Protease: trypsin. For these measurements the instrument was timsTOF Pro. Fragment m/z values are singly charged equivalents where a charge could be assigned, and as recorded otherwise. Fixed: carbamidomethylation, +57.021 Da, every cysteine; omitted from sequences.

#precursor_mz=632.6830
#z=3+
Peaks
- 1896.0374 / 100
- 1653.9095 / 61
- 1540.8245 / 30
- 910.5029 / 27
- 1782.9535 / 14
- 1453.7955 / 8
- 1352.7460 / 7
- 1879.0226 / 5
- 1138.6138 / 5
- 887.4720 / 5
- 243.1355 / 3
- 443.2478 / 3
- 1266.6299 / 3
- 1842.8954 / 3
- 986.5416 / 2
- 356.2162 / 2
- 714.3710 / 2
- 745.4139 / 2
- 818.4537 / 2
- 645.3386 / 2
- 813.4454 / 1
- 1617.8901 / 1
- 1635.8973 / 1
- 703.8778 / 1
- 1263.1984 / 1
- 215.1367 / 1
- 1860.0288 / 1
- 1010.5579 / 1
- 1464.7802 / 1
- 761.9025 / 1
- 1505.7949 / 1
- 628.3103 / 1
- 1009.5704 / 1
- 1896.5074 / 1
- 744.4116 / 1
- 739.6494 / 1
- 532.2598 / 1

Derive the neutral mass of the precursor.
1895.027 Da = 3 × (m/z − 1.00728).

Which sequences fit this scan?
LEISTK(hib)EVPVVHTETK
Estimated confidence: 90%

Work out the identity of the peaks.
a2	215.1367
b2	243.1355
b3	356.2162
b4	443.2478
int STK(hib)E	532.2598
y6	714.3710
y13-H2O 2+	761.9025
y7	813.4454
y14-H2O 2+	818.4537
b7	887.4720
y8	910.5029
b8	986.5416
y9	1009.5704
y10	1138.6138
y11	1352.7460
y12	1453.7955
y13	1540.8245
y14-H2O	1635.8973
y14	1653.9095
y15	1782.9535
precursor	1896.0374

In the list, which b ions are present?
b2, b3, b4, b7 and b8.

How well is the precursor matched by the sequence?
That is an error of +1.1 ppm, since the calculated m/z is 632.6823.